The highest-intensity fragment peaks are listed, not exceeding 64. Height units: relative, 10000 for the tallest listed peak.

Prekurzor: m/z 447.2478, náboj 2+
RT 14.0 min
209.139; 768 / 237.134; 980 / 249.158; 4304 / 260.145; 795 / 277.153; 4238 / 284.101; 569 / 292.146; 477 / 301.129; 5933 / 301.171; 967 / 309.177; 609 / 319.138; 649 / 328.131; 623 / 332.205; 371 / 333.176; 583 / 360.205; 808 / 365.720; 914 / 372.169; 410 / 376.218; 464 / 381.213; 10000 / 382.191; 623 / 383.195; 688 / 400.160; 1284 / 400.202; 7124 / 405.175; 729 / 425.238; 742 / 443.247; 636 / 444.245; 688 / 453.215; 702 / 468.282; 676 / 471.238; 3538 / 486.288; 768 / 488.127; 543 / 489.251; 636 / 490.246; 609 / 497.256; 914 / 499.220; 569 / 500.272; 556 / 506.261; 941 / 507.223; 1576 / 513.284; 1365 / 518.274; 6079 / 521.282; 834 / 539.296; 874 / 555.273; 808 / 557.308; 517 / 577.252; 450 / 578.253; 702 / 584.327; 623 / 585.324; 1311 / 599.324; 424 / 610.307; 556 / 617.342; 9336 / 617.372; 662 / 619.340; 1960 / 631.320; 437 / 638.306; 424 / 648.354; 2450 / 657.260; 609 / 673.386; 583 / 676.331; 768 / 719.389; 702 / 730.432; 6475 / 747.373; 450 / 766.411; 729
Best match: YIVHYAK
Estimated probability: 98%
Could also be: none close
PTMs: none; Chemical formula: C44H64N10O10; Calculated mass: 892.4807 Da; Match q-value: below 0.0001; From protein: Hypothetical lipoprotein (BruAb1_1361, Q57CE2); Location: 117-123; Organism: Brucella abortus; Order not fixed by the main ion series: Y5-A6
Labelled peaks: int(VH-CO) (209.14) | int(VH) (237.13) | a2 (249.16) | b2 (277.15) | int(HY) (301.13) | y5^2 (309.18) | y6^2 (365.72) | int(HYA) (372.17) | b3 (376.22) | y3 (381.21) | int(VHY) (400.20) | int(VHYA) (471.24) | b4 (513.28) | y4 (518.27) | y5 (617.34) | a6 (719.39) | y6 (730.43) | b6 (747.37)

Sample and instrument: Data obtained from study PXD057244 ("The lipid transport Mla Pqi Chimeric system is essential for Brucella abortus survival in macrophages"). Organism: Brucella abortus. Recorded for this sample: material: cell lysate; extract: Strep-tag affinity pull-down of MpcA (MagStrep XT beads). Digestion of the proteins employed trypsin. What were the spectra measured on? timsTOF Pro.